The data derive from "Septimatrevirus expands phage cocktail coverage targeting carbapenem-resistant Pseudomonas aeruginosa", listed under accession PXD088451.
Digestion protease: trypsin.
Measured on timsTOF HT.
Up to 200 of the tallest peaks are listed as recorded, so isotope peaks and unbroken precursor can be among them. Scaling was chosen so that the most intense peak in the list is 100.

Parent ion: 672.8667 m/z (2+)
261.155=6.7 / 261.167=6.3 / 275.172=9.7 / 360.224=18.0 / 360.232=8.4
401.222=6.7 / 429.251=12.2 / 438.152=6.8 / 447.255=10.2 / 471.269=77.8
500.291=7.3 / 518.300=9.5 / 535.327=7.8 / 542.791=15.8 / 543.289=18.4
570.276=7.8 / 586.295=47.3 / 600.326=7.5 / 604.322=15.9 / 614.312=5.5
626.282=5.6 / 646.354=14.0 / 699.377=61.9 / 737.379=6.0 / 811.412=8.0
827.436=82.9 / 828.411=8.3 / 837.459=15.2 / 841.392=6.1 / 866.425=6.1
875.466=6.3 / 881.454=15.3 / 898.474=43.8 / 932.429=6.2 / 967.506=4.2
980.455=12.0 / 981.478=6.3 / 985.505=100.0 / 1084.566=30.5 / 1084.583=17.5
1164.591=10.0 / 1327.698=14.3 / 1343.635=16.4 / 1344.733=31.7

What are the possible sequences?
FLVSAQLDPQAR (0.99)

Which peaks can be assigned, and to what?
360.232: b3; 429.251: b4-H2O; 447.255: b4; 471.269: y4; 500.291: b5-H2O; 518.300: b5; 542.791: y10(2+); 543.289: y10(2+) M+1; 586.295: y5; 646.354: b6; 699.377: y6; 827.436: y7; 881.454: y8-NH3; 898.474: y8; 985.505: y9; 1084.566: y10; 1344.733: precursor

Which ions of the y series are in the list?
y4, y5, y6, y7, y8, y9 and y10.

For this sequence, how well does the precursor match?
By calculation the m/z is 672.8672, which means an error of -0.7 ppm.